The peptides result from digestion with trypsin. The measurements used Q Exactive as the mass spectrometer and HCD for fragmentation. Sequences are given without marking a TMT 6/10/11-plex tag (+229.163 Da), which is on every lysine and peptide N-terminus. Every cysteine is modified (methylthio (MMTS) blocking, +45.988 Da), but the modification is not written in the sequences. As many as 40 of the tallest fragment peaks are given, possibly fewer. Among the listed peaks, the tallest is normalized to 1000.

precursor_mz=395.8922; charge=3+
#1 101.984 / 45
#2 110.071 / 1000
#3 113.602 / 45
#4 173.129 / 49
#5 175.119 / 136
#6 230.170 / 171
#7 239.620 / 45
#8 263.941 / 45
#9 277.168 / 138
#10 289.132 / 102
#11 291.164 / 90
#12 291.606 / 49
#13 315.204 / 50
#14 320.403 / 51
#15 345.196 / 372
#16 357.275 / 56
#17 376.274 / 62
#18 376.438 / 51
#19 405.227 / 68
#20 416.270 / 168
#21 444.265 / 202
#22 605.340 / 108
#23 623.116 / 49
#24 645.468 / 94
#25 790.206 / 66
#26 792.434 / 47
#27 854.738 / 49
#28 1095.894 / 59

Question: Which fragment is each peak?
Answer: 175.119 y1, 405.227 y3, 605.340 y5, 345.196 b1, 444.265 b2, 291.164 b3(2+), 289.132 y2-NH3, 416.270 a2, 110.071 immonium H, 230.170 whole tag

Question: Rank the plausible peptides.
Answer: DVHSLVMR (fairly confident, 95%)